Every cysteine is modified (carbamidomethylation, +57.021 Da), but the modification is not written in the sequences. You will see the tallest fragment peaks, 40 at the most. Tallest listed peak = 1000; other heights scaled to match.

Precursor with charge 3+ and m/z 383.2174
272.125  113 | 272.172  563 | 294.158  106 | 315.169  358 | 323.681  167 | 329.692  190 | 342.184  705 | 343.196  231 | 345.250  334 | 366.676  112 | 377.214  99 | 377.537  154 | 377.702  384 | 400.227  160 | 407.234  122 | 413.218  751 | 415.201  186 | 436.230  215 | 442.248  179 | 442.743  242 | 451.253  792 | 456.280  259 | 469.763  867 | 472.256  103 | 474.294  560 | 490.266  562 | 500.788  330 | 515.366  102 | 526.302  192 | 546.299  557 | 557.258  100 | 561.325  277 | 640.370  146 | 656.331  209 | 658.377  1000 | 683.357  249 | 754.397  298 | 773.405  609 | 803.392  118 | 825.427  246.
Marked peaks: y6++ at 329.692 | internal VKD at 343.196 | y3 at 345.250 | p-H2O+++ at 377.214 | p-NH3+++ at 377.537 | y8-H2O++ at 442.248 | y8-NH3++ at 442.743 | y8++ at 451.253 | y4-H2O at 456.280 | b4-H2O at 472.256 | y4 at 474.294 | b4 at 490.266 | y9++ at 500.788 | y5 at 561.325 | y6-H2O at 640.370 | y6 at 658.377 | y7 at 773.405 | b7 at 803.392
Sequences that fit:
* FVKDPSEVVK (confidence 99%)
Modifications: none | Formula: C53H86N12O16 | Calculated mass: 1146.6285 Da | Mass error: +1.6 ppm | Bonds covered: 7 of 9 | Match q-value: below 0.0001 | Organism: Myxococcus xanthus | Neutral mass: 1146.630 Da | Order not fixed by the main ion series: V8-K10

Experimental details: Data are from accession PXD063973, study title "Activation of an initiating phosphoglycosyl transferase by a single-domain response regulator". Sample organism: Myxococcus xanthus DK 1622. The sample: strain: DK1622 background; material: cells. Cleavage enzyme: trypsin. Run on Orbitrap Exploris 480, fragmented with HCD.